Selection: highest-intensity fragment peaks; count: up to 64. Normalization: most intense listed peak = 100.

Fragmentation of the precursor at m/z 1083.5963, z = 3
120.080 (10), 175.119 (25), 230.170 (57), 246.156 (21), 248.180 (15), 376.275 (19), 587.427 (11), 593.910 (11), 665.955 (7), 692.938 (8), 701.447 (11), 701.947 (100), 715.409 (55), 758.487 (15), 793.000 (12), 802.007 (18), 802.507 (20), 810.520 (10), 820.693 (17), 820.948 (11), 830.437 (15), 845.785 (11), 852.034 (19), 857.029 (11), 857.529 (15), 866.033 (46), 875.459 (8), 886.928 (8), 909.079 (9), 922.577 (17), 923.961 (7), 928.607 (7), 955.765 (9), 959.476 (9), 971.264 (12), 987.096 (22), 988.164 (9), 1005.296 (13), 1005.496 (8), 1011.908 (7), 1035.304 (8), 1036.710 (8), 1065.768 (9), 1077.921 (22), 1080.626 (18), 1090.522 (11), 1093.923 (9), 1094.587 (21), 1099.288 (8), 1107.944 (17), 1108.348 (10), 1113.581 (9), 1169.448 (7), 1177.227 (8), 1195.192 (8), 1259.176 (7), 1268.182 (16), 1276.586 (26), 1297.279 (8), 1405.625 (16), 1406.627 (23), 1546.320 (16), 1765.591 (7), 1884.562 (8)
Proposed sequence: [TMT6plex]-K[TMT6plex]K[TMT6plex]LETDISQIQ[Deamidated]GEMEDIVQEAR
Confidence in the match: 98%
Competing matches: none found
PTMs: a TMT 6/10/11-plex tag on the N-terminus, a TMT 6/10/11-plex tag on K1, a TMT 6/10/11-plex tag on K2 and deamidation on Q11 | Elemental formula: C131[13C]12H241N32[15N]3O47S | Theoretical neutral mass: 3247.7578 Da | Error: +2.8 ppm | Explained intensity: 58% | Bond coverage: 14 of 21 | Measured neutral mass: 3247.767 Da | Residues whose order the peaks leave open: K2-E4, T5-D6, G12-E13, I17-E20
Fragment annotation: 175.119 [y1]; 230.170 [tag ion]; 246.156 [y2]; 587.427 [b1]; 593.910 [b4++]; 692.938 [b6-H2O++]; 701.947 [b6++]; 715.409 [y6]; 758.487 [b7++]; 793.000 [b8-H2O++]; 802.007 [b8++]; 802.507 [b8++ isotope]; 830.437 [y7]; 857.029 [b9-H2O++]; 857.529 [b9-H2O++ isotope]; 866.033 [b9++]; 922.577 [b10++]; 959.476 [y8]; 987.096 [b11++]; 1077.921 [prec-NH3+++]; 1090.522 [y9]; 1259.176 [b16-NH3++]; 1276.586 [y11]; 1405.625 [y12]; 1406.627 [y12 isotope]

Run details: Sample from Mus musculus. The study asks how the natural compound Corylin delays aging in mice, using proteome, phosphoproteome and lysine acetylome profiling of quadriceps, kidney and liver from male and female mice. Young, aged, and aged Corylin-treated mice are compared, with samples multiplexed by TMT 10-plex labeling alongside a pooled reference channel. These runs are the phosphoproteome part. Sample conditions: strain: C57BL/6J; material: quadriceps muscle; extract: TiO2 phosphopeptide enrichment (acetyl-lysine flow-through); sex: male; mixed groups: young, aged, aged + Corylin, pooled reference. The proteins were cleaved with trypsin. Instrument for these spectra: Orbitrap Fusion Lumos.